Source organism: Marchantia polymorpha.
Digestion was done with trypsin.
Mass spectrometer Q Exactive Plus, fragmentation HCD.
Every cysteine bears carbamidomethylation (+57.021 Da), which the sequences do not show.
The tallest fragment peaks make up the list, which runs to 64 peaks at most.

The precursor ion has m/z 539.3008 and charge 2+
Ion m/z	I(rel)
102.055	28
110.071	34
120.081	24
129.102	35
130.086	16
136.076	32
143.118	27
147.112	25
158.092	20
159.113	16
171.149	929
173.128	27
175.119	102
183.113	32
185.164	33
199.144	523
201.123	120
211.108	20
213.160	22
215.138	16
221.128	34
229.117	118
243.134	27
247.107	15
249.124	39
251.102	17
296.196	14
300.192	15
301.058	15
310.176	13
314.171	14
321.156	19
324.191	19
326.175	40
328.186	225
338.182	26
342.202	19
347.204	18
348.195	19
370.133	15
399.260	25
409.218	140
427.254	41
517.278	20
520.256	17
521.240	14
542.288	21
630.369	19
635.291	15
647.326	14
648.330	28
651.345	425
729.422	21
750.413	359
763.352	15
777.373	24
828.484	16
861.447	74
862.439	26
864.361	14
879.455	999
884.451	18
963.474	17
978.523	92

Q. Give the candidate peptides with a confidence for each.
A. VVEVIEAYR
P(correct): 99%

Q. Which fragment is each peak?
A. 175.12 [y1], 338.18 [y2], 409.22 [y3], 651.35 [y5], 326.18 [y5^2], 750.41 [y6], 879.46 [y7], 978.52 [y8], 199.14 [b2], 328.19 [b3], 427.25 [b4], 158.09 [y1-NH3], 321.16 [y2-NH3], 861.45 [y7-H2O], 310.18 [b3-H2O], 171.15 [a2], 300.19 [a3], 399.26 [a4], 185.16 [internal VI-CO], 201.12 [internal VE-CO], 211.11 [internal VE-H2O], 213.16 [internal VI], 215.14 [internal IE-CO], 229.12 [internal VE], 243.13 [internal IE], 314.17 [internal IEA], 324.19 [internal EVI-H2O], 342.20 [internal EVI], 102.06 [imm E], 136.08 [imm Y]

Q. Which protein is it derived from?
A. Uncharacterized protein (Mp_1g00250, A0AAF6AJW5), residues 223 to 231 (shared; other genes: 1).

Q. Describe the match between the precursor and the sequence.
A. Calculated m/z 539.3006 implies an error of +0.4 ppm.

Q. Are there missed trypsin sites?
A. Missed cleavages: none.